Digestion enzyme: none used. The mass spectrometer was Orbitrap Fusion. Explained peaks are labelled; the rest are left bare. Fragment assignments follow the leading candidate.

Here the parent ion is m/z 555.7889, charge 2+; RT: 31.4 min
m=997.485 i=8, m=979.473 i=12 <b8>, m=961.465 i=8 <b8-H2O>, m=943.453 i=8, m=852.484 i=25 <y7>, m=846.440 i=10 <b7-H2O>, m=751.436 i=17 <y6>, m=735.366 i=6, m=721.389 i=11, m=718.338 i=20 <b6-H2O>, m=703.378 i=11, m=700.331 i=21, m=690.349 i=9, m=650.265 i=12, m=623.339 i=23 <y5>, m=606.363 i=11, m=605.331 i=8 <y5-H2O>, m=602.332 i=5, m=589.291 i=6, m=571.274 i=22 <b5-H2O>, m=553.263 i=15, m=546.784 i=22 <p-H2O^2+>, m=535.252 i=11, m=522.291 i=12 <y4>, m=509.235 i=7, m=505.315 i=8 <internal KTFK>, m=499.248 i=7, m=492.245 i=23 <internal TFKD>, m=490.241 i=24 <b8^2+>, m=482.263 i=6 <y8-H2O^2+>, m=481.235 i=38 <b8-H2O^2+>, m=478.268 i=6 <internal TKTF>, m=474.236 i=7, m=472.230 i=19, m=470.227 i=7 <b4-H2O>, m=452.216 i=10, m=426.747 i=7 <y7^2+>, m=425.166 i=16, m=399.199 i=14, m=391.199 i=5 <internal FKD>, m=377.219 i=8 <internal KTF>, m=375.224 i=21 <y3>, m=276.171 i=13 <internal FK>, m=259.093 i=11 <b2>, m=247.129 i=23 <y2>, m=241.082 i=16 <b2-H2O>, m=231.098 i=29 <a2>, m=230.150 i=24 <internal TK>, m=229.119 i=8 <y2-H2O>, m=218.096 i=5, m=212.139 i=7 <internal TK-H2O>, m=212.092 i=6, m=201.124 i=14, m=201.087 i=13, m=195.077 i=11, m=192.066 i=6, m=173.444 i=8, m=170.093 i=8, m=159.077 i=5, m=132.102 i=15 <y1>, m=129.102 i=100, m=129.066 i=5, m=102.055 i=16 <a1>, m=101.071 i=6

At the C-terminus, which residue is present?
Leucine or isoleucine (L/I).

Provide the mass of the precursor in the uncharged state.
That works out to 1109.563 Da: (m/z − 1.00728) × 2.

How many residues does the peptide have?
9 residues long.

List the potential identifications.
#1 EETKTFKDL, 99%

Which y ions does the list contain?
y1, y2, y3, y4, y5, y6 and y7.

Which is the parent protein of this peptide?
Probable ATP-dependent RNA helicase DDX47 (DDX47, Q9H0S4), residues 21 to 29.

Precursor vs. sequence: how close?
The error is +2.5 ppm, given a calculated m/z of 555.7875.

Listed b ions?
b2 and b8.